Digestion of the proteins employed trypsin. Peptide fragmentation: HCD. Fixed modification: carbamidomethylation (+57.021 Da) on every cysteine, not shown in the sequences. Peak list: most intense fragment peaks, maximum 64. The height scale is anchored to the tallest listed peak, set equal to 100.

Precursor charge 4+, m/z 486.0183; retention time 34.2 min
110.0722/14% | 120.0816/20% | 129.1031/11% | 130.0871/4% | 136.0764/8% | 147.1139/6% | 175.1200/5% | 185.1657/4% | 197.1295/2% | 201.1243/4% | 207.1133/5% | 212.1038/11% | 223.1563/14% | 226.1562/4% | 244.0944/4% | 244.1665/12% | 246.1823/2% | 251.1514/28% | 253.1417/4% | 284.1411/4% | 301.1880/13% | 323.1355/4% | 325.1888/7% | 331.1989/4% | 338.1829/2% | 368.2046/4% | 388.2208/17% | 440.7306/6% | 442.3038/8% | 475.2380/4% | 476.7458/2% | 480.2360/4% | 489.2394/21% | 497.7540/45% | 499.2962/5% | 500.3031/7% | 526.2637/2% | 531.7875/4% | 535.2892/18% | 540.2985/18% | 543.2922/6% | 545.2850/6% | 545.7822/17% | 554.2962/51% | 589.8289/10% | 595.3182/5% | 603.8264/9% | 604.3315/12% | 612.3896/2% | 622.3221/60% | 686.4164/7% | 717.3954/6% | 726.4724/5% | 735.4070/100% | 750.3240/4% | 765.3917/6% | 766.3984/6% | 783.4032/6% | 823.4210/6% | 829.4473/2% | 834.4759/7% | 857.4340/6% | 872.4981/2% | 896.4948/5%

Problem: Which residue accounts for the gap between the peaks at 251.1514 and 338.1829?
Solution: It works out to 87.0315, which fits serine (S) (residue mass 87.0320).

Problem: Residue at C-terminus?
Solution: That is lysine (K).

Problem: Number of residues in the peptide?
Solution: The peptide has 18 residues.

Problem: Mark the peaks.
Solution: 147.11: y1 | 244.17: y2 | 301.19: y3 | 388.22: y4 | 535.29: y5 | 622.32: y6 | 735.41: y7 | 368.20: y7^2+ | 834.48: y8 | 251.15: b2 | 338.18: b3 | 526.26: b5 | 783.40: b7 | 440.73: b8^2+ | 497.75: b9^2+ | 554.30: b10^2+ | 603.83: b11^2+ | 129.10: y1-H2O | 130.09: y1-NH3 | 226.16: y2-H2O | 717.40: y7-H2O | 765.39: b7-H2O | 489.24: b9-NH3^2+ | 545.29: b10-H2O^2+ | 545.78: b10-NH3^2+ | 595.32: b11-NH3^2+ | 223.16: a2 | 201.12: internal LS | 212.10: internal PN | 325.19: internal PNL | 110.07: immonium H | 120.08: immonium F | 604.33: b11^2+ isotope

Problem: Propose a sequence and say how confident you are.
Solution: HLSTSKEPNLVISFSGPK (confidence 0.99)